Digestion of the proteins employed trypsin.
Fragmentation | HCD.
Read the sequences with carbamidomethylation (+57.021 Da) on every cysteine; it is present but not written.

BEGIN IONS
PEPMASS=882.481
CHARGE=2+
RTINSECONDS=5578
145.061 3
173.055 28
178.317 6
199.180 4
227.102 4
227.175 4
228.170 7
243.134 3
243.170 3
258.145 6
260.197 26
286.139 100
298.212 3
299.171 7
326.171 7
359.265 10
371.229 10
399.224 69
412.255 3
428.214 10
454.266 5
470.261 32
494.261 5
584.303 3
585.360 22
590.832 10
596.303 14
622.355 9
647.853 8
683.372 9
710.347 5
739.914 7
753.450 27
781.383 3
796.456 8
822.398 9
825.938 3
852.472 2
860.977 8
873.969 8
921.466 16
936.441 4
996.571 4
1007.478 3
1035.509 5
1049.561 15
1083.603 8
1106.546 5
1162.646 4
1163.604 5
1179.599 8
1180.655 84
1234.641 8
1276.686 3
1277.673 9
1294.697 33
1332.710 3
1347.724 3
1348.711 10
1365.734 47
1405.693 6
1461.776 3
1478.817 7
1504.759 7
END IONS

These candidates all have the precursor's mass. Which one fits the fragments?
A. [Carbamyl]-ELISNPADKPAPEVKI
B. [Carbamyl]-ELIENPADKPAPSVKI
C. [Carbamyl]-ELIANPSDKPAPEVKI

Answer: C
Matched b and y ion counts: 16 for A, 12 for B and 23 for C.

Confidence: 90%
Peaks accounted for: {"145.06": "a1", "173.06": "b1", "199.18": "internal LI-CO", "227.10": "internal PE", "227.18": "internal LI", "228.17": "internal VK", "243.17": "y2-NH3", "258.15": "a2", "260.20": "y2", "286.14": "b2", "298.21": "internal LIA", "299.17": "internal IAN", "326.17": "internal PEV", "359.27": "y3", "371.23": "a3", "399.22": "b3", "412.26": "internal LIAN", "428.21": "internal PSDK", "454.27": "internal PEVK", "470.26": "b4", "494.26": "internal PAPEV", "584.30": "b5", "585.36": "y5", "590.83": "y11++", "596.30": "internal PSDKPA", "622.36": "internal PAPEVK", "647.85": "y12++", "683.37": "y13++", "739.91": "y14++", "753.45": "y7", "796.46": "y15++", "873.97": "prec-NH3++", "996.57": "y9", "1083.60": "y10", "1162.65": "y11-H2O", "1179.60": "b11", "1180.66": "y11", "1276.69": "y12-H2O", "1277.67": "y12-NH3", "1294.70": "y12", "1347.72": "y13-H2O", "1348.71": "y13-NH3", "1365.73": "y13", "1405.69": "b13", "1478.82": "y14", "1504.76": "b14"}